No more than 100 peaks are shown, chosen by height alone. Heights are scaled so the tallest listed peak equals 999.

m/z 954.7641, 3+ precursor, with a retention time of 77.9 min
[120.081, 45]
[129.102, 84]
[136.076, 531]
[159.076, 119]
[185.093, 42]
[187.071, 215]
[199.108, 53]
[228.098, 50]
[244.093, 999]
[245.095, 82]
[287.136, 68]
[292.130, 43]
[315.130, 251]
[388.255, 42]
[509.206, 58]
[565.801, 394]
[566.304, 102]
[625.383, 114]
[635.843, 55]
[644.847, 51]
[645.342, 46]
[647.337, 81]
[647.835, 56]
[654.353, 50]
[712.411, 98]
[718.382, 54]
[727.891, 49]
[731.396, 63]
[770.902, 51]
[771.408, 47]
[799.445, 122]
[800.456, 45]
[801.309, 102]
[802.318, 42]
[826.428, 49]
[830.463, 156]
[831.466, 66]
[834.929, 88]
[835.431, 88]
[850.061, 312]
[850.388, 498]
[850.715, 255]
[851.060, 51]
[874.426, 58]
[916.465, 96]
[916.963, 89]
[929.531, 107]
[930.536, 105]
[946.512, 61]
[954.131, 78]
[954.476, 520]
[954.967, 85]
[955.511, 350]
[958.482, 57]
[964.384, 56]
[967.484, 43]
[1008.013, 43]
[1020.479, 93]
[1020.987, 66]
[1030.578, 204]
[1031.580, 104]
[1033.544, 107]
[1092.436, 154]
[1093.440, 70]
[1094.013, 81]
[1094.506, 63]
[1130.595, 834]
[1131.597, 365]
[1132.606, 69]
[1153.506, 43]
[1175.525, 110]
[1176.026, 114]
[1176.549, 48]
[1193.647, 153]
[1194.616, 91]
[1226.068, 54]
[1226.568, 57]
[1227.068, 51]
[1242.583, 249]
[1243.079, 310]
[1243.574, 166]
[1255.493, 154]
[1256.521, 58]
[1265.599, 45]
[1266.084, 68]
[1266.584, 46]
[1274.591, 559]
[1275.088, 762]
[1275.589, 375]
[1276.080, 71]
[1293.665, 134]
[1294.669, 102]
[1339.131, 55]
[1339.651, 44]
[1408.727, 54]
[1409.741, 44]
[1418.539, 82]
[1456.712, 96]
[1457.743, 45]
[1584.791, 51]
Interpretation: DAGAPTYM[+15.9949]YEYQYYPSFSSPQRPK (confidence 99%)
PTMs: oxidation on M8; Formula: C131H180N30O41S; Error: +2.2 ppm; Source protein: Liver carboxylesterase 1F (Ces1f, Q64573); Location: 437-460; Precursor neutral mass: 2861.270 Da
What each peak is: immonium F = 120.081, y(1)-H2O = 129.102, immonium Y = 136.076, a(2) = 159.076, PS internal = 185.093, b(2) = 187.071, PT internal = 199.108, b(3) = 244.093, b(3) 13C = 245.095, a(4) = 287.136, YQ internal = 292.130, b(4) = 315.130, PTYM[+15.9949] internal = 509.206, y(10)++ = 565.801, y(10)++ 13C = 566.304, y(5) = 625.383, y(11)++ = 647.337, y(11)++ 13C = 647.835, y(6) = 712.411, y(7) = 799.445, y(7) 13C = 800.456, PTYM[+15.9949]YE internal = 801.309, PTYM[+15.9949]YE internal 13C = 802.318, y(14)++ = 874.426, y(8) = 946.512, y(16)++ = 1020.479, y(16)++ 13C = 1020.987, y(9) = 1033.544, y(17)++ = 1094.013, y(17)++ 13C = 1094.506, y(10) = 1130.595, y(10) 13C = 1131.597, y(10) 13C2 = 1132.606, y(18)++ = 1175.525, y(18)++ 13C = 1176.026, y(19)++ = 1226.068, y(19)++ 13C = 1226.568, y(19)++ 13C2 = 1227.068, y(20)-CH4SO++ = 1242.583, y(20)-CH4SO++ 13C = 1243.079, y(20)-CH4SO++ 13C2 = 1243.574, y(20)-H2O++ = 1265.599, y(20)-NH3++ = 1266.084, y(20)-NH3++ 13C = 1266.584, y(20)++ = 1274.591, y(20)++ 13C = 1275.088, y(20)++ 13C2 = 1275.589, y(20)++ 13C3 = 1276.080, y(11) = 1293.665, y(11) 13C = 1294.669, y(12) = 1456.712, y(13) = 1584.791

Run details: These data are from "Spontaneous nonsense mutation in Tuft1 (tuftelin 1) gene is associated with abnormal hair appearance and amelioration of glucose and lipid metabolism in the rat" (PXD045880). In terms of species, the sample is from Rattus norvegicus. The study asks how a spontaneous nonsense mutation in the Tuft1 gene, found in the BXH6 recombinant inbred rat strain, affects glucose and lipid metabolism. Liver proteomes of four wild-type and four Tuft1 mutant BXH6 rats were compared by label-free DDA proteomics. Sample details: strain: BXH6 recombinant inbred; material: liver; genotype: Tuft1 nonsense mutant. The proteins were cleaved with trypsin. Measured on Orbitrap Exploris 480 (HCD).